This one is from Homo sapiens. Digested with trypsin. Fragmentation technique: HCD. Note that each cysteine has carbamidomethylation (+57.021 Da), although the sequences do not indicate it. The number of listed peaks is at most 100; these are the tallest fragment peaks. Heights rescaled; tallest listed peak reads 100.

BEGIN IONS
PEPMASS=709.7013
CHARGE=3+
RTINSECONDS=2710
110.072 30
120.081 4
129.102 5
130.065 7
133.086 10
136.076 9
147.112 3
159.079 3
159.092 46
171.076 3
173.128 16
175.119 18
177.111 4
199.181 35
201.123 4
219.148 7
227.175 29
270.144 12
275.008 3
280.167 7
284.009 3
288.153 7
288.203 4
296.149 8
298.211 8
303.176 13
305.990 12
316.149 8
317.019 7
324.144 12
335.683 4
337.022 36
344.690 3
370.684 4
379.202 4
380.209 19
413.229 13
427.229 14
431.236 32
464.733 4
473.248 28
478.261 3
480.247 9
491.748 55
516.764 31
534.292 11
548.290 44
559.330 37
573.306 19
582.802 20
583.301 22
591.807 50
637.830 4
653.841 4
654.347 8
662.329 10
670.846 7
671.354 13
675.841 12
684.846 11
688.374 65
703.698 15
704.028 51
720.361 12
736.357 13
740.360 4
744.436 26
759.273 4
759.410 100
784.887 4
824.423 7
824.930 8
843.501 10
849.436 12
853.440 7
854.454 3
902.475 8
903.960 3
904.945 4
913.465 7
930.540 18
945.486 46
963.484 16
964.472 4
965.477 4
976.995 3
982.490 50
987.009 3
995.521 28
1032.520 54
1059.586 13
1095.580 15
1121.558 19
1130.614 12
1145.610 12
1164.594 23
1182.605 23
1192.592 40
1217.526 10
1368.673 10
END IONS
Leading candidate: HWRPYLELSWAEKQQR
Confidence: 0.99
Modified residues: none; Formula: C98H143N29O25; Mass error: +0.5 ppm; Bond coverage: 14 of 15; Protein: Protein HEXIM2 (HEXIM2, Q96MH2); Protein positions: 101-116; Taxon: Homo sapiens; Stretches of unproven order: P4-Y5
Labelled peaks:
mz,ion
759.410,y_6
688.374,y_5
491.748,b_7++
1032.520,y_8
704.028,precursor-NH3+++
591.807,b_9++
982.490,b_7
159.092,immonium W
945.486,y_7
548.290,b_8++
559.330,y_4
431.236,y_3
516.764,y_8++
110.072,immonium H
473.248,y_7++
995.521,y_15++
1182.605,b_9
1164.594,b_9-H2O
583.301,b_9-NH3++
582.802,b_9-H2O++
380.209,y_6++
573.306,y_9++
175.119,y_1
173.128,internal LS-CO
703.698,precursor-H2O+++
1095.580,b_8
427.229,b_6++
671.354,y_5-NH3
303.176,y_2
675.841,b_10-H2O++
720.361,b_11++
324.144,b_2
1145.610,y_9
684.846,b_10++
1368.673,b_10
136.076,immonium Y
480.247,b_3
824.930,y_13++ isotope
902.475,y_14++
296.149,a_2
824.423,y_13++
280.167,y_4++
853.440,b_6
335.683,y_5-H2O++
201.123,internal LS
965.477,b_7-H2O isotope
637.830,y_10++
464.733,y_7-NH3++
784.887,b_12++
370.684,b_5++
740.360,b_5
964.472,b_7-H2O
344.690,y_5++
987.009,y_15-NH3++
903.960,b_14-H2O++
976.995,b_15++